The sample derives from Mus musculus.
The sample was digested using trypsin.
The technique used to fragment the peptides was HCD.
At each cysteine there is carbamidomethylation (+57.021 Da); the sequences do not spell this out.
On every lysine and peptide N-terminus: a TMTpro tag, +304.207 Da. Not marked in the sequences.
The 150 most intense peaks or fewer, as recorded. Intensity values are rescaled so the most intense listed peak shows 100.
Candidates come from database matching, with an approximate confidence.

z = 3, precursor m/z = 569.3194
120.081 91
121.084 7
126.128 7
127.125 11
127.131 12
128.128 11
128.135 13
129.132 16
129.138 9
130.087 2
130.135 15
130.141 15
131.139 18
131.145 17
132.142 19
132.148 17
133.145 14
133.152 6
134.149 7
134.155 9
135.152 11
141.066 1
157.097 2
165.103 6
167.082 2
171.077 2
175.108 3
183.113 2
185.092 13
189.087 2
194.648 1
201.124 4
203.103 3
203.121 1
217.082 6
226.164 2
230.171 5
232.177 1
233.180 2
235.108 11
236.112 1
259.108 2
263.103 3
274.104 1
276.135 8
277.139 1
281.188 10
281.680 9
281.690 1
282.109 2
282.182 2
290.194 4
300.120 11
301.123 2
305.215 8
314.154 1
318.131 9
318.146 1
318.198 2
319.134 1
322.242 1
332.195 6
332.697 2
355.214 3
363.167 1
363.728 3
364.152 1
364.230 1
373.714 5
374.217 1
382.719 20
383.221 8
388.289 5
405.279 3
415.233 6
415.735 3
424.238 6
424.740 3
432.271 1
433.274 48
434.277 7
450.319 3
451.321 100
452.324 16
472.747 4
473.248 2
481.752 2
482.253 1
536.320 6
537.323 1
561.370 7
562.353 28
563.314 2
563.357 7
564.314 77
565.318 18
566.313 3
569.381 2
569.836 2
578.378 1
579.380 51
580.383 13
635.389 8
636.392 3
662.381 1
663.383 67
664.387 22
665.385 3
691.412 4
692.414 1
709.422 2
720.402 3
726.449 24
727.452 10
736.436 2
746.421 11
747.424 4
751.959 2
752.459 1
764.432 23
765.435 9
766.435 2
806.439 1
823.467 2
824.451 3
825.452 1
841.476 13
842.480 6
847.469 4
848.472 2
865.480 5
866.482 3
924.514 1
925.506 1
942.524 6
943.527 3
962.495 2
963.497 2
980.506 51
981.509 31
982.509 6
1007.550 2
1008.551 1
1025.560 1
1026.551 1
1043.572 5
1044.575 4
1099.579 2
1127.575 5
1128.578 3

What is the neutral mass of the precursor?
1704.936 Da, which is the difference m/z − 1.00728 multiplied by 3.

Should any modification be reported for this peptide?
Nope.

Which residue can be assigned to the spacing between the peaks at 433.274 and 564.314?
Peak-to-peak difference 131.040; matches methionine (M), residue mass 131.040.

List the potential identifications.
- QMVTTDFQK (99%)

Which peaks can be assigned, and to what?
451.321 y1; 226.164 y1^2; 579.380 y2; 290.194 y2^2; 726.449 y3; 363.728 y3^2; 841.476 y4; 942.524 y5; 1043.572 y6; 433.274 b1; 564.314 b2; 663.383 b3; 764.432 b4; 865.480 b5; 980.506 b6; 1127.575 b7; 561.370 y2-H2O; 562.353 y2-NH3; 281.680 y2-NH3^2; 709.422 y3-NH3; 355.214 y3-NH3^2; 823.467 y4-H2O; 824.451 y4-NH3; 924.514 y5-H2O; 925.506 y5-NH3; 1025.560 y6-H2O; 1026.551 y6-NH3; 746.421 b4-H2O; 847.469 b5-H2O; 962.495 b6-H2O; 405.279 a1; 536.320 a2; 635.389 a3; 736.436 a4; 1099.579 a7; 563.314 p-H2O^3; 175.108 int(TT-CO); 183.113 int(VT-H2O); 185.092 int(TT-H2O); 189.087 int(TD-CO); 201.124 int(VT); 203.103 int(TT); 217.082 int(TD); 235.108 int(DF-CO); 263.103 int(DF); 276.135 int(FQ); 300.120 int(TTD-H2O); 318.131 int(TTD); 364.152 int(TDF); 120.081 imm. F; 305.215 whole tag; 126.128 tag reporter; 127.125 tag reporter; 127.131 tag reporter; 128.128 tag reporter; 128.135 tag reporter; 129.132 tag reporter; 129.138 tag reporter; 130.135 tag reporter; 130.141 tag reporter; 131.139 tag reporter; 131.145 tag reporter; 132.142 tag reporter; 132.148 tag reporter; 133.145 tag reporter; 133.152 tag reporter; 134.149 tag reporter; 134.155 tag reporter; 135.152 tag reporter; 121.084 imm. F isotope; 236.112 int(DF-CO) isotope; 277.139 int(FQ) isotope; 282.182 y2-NH3^2 isotope; 301.123 int(TTD-H2O) isotope; 319.134 int(TTD) isotope; 364.230 y3^2 isotope; 434.277 b1 isotope; 452.324 y1 isotope; 537.323 a2 isotope; 563.357 y2-NH3 isotope; 565.318 b2 isotope; 580.383 y2 isotope; 636.392 a3 isotope; 664.387 b3 isotope; 665.385 b3 2nd isotope; 727.452 y3 isotope; 747.424 b4-H2O isotope; 765.435 b4 isotope; 766.435 b4 2nd isotope; 825.452 y4-NH3 isotope; 842.480 y4 isotope; 848.472 b5-H2O isotope; 866.482 b5 isotope; 943.527 y5 isotope; 963.497 b6-H2O isotope; 981.509 b6 isotope; 982.509 b6 2nd isotope; 1044.575 y6 isotope; 1128.578 b7 isotope

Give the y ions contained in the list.
y1, y2, y3, y4, y5 and y6.

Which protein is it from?
Proteasome subunit beta type-3 (Psmb3, Q9R1P1), residues 33 to 41.